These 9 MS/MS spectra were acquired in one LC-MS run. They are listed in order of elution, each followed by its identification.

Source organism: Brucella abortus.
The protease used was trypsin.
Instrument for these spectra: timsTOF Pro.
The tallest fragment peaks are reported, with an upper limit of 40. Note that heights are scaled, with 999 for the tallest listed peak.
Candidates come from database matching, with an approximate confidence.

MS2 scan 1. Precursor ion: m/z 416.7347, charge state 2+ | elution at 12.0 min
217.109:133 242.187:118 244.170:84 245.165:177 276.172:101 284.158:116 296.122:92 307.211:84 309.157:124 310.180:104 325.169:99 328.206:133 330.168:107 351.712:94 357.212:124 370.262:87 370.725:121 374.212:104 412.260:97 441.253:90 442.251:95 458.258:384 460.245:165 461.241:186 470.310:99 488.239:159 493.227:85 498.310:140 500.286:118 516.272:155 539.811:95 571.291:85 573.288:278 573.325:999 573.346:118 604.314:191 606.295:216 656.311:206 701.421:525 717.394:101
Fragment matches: 573.325 is y(5), 701.421 is y(6), 458.258 is int KLSE, 460.245 is y(4), 330.168 is int LSE, 442.251 is b(4)-H2O, 571.291 is b(5)-H2O, 244.170 is y(2)
Potential peptides:
  MKLSEPK (prob. 0.95)

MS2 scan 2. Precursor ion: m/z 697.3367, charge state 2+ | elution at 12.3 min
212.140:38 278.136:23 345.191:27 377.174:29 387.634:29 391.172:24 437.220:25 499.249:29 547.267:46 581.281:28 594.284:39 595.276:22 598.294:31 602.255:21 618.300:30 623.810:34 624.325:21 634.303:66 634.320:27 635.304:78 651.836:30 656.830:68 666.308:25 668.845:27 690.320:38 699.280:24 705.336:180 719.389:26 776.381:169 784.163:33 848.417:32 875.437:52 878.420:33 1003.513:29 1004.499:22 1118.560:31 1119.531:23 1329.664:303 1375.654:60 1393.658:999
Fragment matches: 1393.658 is parent, 705.336 is y(7), 776.381 is y(8), 634.303 is y(6), 875.437 is y(9), 547.267 is y(5), 212.140 is b(2)-CH4SO, 623.810 is y(12)++, 618.300 is b(5), 377.174 is y(3), 1003.513 is y(10), 391.172 is b(3)
Potential peptides:
  M[+15.9949]KDQVAASGLDDK (prob. 0.99)

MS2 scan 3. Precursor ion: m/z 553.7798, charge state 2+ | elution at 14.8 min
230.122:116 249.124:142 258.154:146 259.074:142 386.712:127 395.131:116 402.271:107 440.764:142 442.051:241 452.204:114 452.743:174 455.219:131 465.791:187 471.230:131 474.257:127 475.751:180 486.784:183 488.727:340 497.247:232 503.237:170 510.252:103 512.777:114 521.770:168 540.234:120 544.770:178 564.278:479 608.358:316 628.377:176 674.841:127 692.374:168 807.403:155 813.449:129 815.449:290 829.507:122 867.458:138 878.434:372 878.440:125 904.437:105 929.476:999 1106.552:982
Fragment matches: 1106.552 is parent, 564.278 is y(4), 488.727 is y(8)-NH3++, 544.770 is parent-H2O++, 628.377 is y(5)-CH4SO, 692.374 is y(5), 807.403 is y(6), 258.154 is y(2)-CH4SO, 878.440 is y(7)
Potential peptides:
  IDADKLEM[+15.9949]R (prob. 0.99)

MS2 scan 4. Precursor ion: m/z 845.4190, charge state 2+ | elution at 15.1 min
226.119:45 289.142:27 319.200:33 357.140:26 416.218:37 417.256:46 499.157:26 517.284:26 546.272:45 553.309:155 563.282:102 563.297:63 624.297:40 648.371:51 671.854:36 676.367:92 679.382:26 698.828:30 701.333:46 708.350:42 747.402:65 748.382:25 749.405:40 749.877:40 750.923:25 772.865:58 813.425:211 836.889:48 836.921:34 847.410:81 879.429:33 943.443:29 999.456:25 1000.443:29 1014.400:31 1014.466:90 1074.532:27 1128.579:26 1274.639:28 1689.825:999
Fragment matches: 1689.825 is parent, 553.309 is y(5), 563.282 is b(5), 676.367 is b(6), 1014.466 is y(10), 747.402 is b(7), 648.371 is a(6), 416.218 is b(4), 319.200 is y(3), 879.429 is y(9)-CH4SO
Potential peptides:
  TADKFIAGM[+15.9949]ADHPATK (prob. 0.90)

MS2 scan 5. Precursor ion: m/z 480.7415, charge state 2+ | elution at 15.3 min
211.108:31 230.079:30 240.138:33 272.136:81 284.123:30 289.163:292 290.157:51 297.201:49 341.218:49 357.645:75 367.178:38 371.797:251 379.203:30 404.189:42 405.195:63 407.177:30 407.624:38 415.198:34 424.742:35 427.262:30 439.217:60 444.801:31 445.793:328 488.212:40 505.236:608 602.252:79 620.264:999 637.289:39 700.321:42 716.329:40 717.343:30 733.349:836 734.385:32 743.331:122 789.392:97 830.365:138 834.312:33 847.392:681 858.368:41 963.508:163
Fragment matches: 620.264 is y(5), 733.349 is y(6), 847.392 is y(7), 505.236 is y(4), 289.163 is y(2), 830.365 is y(7)-NH3, 272.136 is y(2)-NH3, 602.252 is y(5)-H2O, 439.217 is b(4)-NH3, 341.218 is b(3), 404.189 is y(3), 716.329 is y(6)-NH3, 488.212 is y(4)-NH3, 367.178 is y(6)++, 415.198 is y(7)-H2O++, 211.108 is b(2)-NH3, 230.079 is int DN
Potential peptides:
  INIDTDNR (prob. 0.99)

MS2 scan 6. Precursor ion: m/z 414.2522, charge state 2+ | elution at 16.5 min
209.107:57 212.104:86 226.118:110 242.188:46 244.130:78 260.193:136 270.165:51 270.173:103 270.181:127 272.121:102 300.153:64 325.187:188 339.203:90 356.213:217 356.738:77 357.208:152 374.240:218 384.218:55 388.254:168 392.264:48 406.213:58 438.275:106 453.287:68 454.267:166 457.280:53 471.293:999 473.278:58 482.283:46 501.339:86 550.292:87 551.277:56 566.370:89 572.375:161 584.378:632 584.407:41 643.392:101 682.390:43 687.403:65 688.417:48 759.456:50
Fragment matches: 471.293 is y(4), 584.378 is y(5), 374.240 is y(3), 325.187 is int LPN, 454.267 is b(4), 357.208 is b(3), 260.193 is y(2), 226.118 is b(2)-H2O, 339.203 is b(3)-H2O, 550.292 is b(5)-H2O, 212.104 is int PN, 244.130 is b(2), 356.738 is y(6)++, 551.277 is b(5)-NH3, 242.188 is y(2)-H2O
Potential peptides:
  DKLPNLK (prob. 0.99)

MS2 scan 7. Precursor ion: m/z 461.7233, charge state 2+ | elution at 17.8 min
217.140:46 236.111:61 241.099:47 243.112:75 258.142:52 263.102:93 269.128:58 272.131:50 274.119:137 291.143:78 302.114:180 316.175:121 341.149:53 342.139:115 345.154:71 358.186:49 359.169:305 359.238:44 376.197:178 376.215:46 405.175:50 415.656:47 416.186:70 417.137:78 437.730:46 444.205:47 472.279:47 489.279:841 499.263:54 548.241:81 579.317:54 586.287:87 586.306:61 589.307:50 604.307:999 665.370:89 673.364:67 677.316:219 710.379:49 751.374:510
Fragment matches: 604.307 is y(5), 489.279 is y(4), 751.374 is y(6), 359.169 is y(3)-NH3, 302.114 is b(3)-NH3, 376.197 is y(3), 263.102 is int FD, 586.287 is y(5)-H2O, 291.143 is a(3), 417.137 is b(4)-NH3, 358.186 is y(3)-H2O
Potential peptides:
  GNFDINSR (prob. 0.99)

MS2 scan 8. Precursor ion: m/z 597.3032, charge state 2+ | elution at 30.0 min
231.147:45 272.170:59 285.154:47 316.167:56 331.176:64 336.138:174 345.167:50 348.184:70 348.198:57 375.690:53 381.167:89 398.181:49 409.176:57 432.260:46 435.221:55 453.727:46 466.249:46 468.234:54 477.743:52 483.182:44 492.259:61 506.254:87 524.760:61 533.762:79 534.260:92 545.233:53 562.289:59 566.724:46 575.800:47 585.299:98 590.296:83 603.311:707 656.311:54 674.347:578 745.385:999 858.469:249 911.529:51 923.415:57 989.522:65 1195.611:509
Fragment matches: 745.385 is y(9), 603.311 is y(7), 674.347 is y(8), 858.469 is y(10), 336.138 is b(3), 585.299 is y(7)-H2O, 506.254 is y(6), 348.184 is y(4), 316.167 is int MIA, 435.221 is y(5)
Potential peptides:
  GFMIAAPASGSGK (prob. 0.99)

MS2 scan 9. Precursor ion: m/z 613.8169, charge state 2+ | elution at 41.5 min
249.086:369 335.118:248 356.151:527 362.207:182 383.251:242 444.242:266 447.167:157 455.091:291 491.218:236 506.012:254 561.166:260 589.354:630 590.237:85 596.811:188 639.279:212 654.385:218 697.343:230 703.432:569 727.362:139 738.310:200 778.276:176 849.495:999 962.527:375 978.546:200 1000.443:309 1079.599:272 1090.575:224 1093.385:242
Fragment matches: 849.495 is y(7), 589.354 is y(5), 249.086 is b(2), 1079.599 is y(9), 978.546 is y(8)
Potential peptides:
  M[+15.9949]TEFLPFVAR (prob. 0.90)